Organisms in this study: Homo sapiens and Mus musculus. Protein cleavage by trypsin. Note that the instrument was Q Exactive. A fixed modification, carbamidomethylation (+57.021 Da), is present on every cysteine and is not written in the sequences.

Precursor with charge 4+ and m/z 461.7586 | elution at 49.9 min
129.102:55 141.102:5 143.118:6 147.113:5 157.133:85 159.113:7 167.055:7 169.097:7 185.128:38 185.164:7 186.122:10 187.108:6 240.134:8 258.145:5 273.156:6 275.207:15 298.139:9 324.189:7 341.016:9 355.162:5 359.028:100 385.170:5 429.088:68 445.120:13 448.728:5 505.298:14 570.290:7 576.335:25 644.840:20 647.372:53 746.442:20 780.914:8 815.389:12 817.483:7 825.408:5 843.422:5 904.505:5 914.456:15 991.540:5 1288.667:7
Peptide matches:
* ALVSGKPAESSAVAATEKK, 99%
Formula: C79H138N22O28
Theoretical neutral mass: 1843.0051 Da
Error: +0.1 ppm
Intensity explained: 62%
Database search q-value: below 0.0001
Protein match: NADH dehydrogenase [ubiquinone] 1 alpha subcomplex subunit 7 (NDUFA7, O95182)
Location: 75-93
Protein's organism: Homo sapiens
Fragment matches:
129.102 55 y1-H2O
141.102 5 internal PA-CO
143.118 6 n/a
147.113 5 y1
157.133 85 a2
159.113 7 internal VS-CO
167.055 7 n/a
169.097 7 internal PA
185.128 38 b2
185.164 7 n/a
186.122 10 internal GK
187.108 6 internal VS
240.134 8 internal EK-H2O
258.145 5 internal EK
273.156 6 internal SGK
275.207 15 y2
298.139 9 internal PAE
324.189 7 y6++
341.016 9 n/a
355.162 5 n/a
359.028 100 n/a
385.170 5 internal PAES
429.088 68 n/a
445.120 13 n/a
448.728 5 n/a
505.298 14 y4
570.290 7 n/a
576.335 25 y5
644.840 20 y13++
647.372 53 y6
746.442 20 y7
780.914 8 y16++
815.389 12 n/a
817.483 7 y8
825.408 5 n/a
843.422 5 n/a
904.505 5 y9
914.456 15 n/a
991.540 5 y10
1288.667 7 y13